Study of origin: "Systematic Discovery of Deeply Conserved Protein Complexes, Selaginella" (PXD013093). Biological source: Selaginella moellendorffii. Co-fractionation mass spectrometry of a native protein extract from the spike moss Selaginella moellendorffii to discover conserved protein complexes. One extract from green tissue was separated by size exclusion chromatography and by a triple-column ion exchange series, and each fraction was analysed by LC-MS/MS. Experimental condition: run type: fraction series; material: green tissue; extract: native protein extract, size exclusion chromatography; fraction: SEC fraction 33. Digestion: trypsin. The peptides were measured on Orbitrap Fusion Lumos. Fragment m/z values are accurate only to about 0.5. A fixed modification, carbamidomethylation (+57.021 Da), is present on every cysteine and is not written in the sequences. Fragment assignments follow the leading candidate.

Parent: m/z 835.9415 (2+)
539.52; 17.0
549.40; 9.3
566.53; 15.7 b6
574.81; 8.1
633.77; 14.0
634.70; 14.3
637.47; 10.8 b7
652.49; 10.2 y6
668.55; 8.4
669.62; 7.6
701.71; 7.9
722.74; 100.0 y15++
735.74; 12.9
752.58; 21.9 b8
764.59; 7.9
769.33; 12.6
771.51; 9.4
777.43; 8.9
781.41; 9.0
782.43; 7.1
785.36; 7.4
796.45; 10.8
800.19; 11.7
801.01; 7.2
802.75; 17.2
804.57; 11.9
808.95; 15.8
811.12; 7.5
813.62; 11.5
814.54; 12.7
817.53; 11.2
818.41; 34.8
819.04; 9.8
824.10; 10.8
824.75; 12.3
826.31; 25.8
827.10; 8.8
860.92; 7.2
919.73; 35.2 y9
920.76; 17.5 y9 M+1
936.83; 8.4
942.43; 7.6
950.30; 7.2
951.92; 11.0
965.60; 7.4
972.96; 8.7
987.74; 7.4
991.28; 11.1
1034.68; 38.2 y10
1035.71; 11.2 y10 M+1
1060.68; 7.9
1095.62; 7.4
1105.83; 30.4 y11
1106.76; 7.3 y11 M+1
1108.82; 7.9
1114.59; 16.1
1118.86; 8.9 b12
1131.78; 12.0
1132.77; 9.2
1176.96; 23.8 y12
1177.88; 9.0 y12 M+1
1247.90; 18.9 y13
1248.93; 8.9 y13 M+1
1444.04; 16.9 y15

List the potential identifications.
INPVAAADPGLVYDAGK - 0.99

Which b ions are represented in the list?
b6, b7, b8 and b12.